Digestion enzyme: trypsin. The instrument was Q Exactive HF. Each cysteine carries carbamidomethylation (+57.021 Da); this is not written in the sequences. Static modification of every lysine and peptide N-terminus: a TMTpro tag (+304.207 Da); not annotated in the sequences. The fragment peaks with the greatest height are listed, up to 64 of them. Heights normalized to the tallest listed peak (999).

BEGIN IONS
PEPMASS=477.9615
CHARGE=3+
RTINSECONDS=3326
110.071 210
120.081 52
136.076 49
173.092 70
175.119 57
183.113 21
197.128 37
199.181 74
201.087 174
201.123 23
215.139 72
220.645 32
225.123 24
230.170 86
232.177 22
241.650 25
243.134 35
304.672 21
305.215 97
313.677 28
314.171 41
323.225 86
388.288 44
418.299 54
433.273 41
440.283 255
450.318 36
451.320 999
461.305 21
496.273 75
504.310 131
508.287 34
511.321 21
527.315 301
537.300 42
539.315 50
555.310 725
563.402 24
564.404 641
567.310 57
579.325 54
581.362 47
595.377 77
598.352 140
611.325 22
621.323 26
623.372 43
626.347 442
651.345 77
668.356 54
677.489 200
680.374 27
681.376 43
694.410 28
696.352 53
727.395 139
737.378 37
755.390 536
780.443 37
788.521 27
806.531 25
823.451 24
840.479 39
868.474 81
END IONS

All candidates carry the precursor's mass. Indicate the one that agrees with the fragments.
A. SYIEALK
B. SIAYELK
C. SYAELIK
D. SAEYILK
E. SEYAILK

The answer is C.

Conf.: firm
Explained peaks: 451.320 (y1); 564.404 (y2); 677.489 (y3); 806.531 (y4); 555.310 (b2); 626.347 (b3); 755.390 (b4); 868.474 (b5); 788.521 (y4-H2O); 537.300 (b2-H2O); 737.378 (b4-H2O); 527.315 (a2); 598.352 (a3); 727.395 (a4); 840.479 (a5); 173.092 (int(AE-CO)); 201.087 (int(AE)); 215.139 (int(EL-CO)); 225.123 (int(EL-H2O)); 243.134 (int(EL)); 314.171 (int(AEL)); 136.076 (Y immonium); 305.215 (tag ion)